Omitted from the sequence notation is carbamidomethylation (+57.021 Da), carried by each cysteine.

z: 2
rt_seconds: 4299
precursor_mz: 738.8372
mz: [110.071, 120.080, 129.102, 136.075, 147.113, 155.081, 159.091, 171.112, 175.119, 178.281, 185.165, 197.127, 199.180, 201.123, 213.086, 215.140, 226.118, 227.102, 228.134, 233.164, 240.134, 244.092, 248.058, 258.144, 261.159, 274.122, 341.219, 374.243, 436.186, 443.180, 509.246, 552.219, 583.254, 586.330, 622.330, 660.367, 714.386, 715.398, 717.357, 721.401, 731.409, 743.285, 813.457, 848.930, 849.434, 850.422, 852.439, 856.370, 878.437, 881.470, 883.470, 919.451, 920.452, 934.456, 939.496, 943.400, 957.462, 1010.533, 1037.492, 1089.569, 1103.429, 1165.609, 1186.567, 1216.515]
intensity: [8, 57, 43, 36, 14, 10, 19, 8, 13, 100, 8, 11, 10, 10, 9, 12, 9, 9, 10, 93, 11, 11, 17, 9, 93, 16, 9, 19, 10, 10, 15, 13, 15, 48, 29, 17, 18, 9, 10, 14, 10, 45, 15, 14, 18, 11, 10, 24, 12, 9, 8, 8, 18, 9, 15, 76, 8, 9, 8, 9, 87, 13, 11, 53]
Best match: LFLCSICFCEK, probability 99%
Monoisotopic mass: 1475.6611 Da
Precursor mass error: -0.9 ppm
Explained intensity: 49%
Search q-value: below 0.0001
Neutral mass: 1475.660 Da
Interpreted peaks: imm F 120.08 | y1-H2O 129.10 | y1 147.11 | internal SI 201.12 | a2 233.16 | y2-H2O 258.14 | b2 261.16 | internal LC 274.12 | b3 374.24 | y3 436.19 | y8++ 552.22 | y4 583.25 | y5 743.29 | y6 856.37 | y7 943.40 | y8 1103.43 | y9 1216.52

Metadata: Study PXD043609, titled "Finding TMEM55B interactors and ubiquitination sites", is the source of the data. Organism: Homo sapiens. The study asks how the lysosomal protein TMEM55B coordinates cellular responses to oxidative stress. GFP-tagged TMEM55B (wild type or the PPXY-motif mutant P66A) was immunoprecipitated from U2OS cells treated with or without sodium arsenite, and the interactors and ubiquitination sites of TMEM55B were identified by mass spectrometry. Sample details: strain: U2OS; material: cells; genotype: overexpression of TMEM55B-GFP; extract: GFP immunoprecipitation, gel bands. Proteins were proteolysed with trypsin. MS2 spectra: HCD, acquired on Orbitrap Fusion Lumos.